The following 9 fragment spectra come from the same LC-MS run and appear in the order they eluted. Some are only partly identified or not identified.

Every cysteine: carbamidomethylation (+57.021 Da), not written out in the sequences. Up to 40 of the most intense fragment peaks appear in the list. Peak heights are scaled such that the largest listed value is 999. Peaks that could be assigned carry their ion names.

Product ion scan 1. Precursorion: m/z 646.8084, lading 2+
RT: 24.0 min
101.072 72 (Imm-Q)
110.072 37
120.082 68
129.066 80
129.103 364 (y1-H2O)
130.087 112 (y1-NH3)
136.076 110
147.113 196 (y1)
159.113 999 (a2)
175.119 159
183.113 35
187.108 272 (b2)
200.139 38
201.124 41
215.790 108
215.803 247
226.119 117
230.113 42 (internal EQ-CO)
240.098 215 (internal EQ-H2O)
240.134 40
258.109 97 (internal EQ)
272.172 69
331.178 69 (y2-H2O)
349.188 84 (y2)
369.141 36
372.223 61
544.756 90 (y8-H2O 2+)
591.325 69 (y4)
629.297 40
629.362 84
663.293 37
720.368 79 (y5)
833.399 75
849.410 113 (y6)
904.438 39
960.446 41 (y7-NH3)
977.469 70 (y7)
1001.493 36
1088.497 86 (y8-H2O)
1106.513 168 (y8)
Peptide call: SVEQEENKW(+15.99)K (highly likely)

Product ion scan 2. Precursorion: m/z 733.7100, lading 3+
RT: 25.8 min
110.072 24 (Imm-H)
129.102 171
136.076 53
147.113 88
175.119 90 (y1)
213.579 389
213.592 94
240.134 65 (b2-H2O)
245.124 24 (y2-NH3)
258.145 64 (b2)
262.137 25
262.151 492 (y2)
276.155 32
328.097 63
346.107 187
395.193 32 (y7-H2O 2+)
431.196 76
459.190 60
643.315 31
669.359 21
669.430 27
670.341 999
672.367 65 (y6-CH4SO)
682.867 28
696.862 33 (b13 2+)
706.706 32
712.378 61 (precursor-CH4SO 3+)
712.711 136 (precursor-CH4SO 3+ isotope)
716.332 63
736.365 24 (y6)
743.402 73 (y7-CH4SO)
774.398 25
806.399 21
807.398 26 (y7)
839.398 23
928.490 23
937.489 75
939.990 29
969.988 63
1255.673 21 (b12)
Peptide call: KESGHSLK(+14.02)SSLSHAM(+15.99)VIDSR (less likely)

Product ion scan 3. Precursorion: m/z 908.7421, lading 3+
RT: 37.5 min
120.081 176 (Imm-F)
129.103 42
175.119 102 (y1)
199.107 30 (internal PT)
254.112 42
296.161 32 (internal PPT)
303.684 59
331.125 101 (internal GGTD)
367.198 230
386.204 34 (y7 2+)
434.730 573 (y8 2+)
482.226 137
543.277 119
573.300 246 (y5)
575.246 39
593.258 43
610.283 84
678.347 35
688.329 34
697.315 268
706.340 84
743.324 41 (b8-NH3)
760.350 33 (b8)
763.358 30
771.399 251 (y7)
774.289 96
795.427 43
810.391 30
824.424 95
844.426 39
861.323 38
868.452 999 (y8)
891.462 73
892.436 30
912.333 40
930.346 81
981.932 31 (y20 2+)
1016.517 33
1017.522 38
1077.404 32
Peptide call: NSPSSSLSPGSGGTDSDSSFPPTPTAER with an M+2 precursor (about even)

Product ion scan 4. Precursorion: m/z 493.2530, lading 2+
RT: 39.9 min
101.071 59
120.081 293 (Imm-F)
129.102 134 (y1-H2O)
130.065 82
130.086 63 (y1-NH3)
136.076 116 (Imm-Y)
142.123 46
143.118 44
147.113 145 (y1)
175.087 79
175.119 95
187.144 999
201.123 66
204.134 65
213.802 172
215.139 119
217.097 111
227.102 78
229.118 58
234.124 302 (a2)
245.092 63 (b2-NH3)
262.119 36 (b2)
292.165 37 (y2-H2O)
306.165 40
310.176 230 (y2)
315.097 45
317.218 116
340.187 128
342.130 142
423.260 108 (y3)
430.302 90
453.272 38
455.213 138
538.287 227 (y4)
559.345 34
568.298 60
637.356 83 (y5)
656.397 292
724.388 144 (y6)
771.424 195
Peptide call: NFSVN(+0.98)LYK (almost certain)

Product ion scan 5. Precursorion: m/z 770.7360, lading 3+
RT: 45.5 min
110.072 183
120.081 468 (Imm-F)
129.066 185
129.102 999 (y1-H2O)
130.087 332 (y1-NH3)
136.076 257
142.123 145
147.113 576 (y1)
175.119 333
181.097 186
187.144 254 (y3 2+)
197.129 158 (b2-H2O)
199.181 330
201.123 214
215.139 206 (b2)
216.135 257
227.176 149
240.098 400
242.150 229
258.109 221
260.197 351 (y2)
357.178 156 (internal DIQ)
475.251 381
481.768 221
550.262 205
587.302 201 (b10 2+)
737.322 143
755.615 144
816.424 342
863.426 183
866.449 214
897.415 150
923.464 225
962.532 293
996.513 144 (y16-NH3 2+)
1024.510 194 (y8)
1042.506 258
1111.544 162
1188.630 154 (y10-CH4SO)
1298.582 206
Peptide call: LTSKEEELKDIQN(+0.98)M(+15.99)NFLLK (about even); or LTSKEEELKDIQNM(+15.99)N(+0.98)FLLK (less likely); or LTSKEEELKDIQ(+0.98)NM(+15.99)NFLLK (less likely)
Localization is not certain.

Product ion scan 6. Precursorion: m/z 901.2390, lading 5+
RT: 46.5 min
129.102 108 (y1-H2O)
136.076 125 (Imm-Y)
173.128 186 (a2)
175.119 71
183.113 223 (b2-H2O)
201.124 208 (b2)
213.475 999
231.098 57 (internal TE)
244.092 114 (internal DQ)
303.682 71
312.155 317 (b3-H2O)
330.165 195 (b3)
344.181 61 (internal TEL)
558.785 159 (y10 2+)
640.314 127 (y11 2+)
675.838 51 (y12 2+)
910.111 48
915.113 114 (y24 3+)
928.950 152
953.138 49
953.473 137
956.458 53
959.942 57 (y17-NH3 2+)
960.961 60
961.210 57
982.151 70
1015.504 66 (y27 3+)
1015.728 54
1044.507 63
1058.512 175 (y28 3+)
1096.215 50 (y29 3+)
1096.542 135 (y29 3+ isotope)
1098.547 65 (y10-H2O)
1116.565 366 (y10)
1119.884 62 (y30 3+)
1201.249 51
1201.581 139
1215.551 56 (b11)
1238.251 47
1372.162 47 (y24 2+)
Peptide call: VTELSDQQDQAIETSILNSKDHLQVENDAYPGTDRTENVK with an M+1 precursor (highly likely)

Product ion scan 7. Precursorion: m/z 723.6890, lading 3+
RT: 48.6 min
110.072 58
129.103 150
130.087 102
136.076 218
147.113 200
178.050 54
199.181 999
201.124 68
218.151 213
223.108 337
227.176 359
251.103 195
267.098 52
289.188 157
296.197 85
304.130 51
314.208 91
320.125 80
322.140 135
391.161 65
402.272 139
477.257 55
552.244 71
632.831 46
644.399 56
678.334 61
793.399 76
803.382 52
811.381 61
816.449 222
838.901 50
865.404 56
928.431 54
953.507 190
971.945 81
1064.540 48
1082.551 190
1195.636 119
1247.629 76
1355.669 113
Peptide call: no confident match

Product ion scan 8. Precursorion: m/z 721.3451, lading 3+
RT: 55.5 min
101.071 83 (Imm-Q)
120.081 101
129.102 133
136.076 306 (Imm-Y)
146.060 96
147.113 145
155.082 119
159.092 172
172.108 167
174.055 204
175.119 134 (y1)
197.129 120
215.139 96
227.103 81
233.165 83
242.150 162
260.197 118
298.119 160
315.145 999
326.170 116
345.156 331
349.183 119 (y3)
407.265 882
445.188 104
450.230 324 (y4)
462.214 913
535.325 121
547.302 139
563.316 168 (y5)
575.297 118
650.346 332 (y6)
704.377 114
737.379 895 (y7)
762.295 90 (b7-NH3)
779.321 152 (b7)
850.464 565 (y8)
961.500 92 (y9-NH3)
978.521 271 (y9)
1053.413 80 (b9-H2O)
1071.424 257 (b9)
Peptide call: TN(+0.98)GDNYLYEIQLSSITSSR (more likely than not); or TNGDN(+0.98)YLYEIQLSSITSSR (less likely)
Localization is not certain.

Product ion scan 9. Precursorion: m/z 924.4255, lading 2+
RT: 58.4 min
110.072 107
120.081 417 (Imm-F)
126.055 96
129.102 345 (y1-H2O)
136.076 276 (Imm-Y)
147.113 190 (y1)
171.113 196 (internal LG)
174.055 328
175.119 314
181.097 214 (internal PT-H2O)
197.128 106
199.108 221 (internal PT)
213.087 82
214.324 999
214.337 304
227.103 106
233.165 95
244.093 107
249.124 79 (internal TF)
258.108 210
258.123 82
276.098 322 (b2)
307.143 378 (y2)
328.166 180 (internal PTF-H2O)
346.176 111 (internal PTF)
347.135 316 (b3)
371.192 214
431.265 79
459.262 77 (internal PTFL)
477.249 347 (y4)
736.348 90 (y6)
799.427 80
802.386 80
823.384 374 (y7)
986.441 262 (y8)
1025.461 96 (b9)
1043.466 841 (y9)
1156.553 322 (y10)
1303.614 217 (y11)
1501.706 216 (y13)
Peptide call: GW(+31.99)APTFLGYSMQGLCK (about even); or GW(+31.99)APTFIGYSMQGLCK (less likely)
Mass alone cannot separate the I and L versions.

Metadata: Antibody cross-linked to CNBr-activated Sepharose 4B, pull-down from membrane or nuclear extracts; target band excised from Coomassie-stained SDS-PAGE, in-gel digested; LC-MS/MS on Q Exactive or LTQ Orbitrap Velos. Experimental condition: material: SDS-PAGE gel band of immunoprecipitate; treatment: immunoprecipitation with monoclonal antibody; extract: antibody pull-down, in-gel digest. Proteins were subjected to digestion with trypsin. The method of fragmentation was HCD.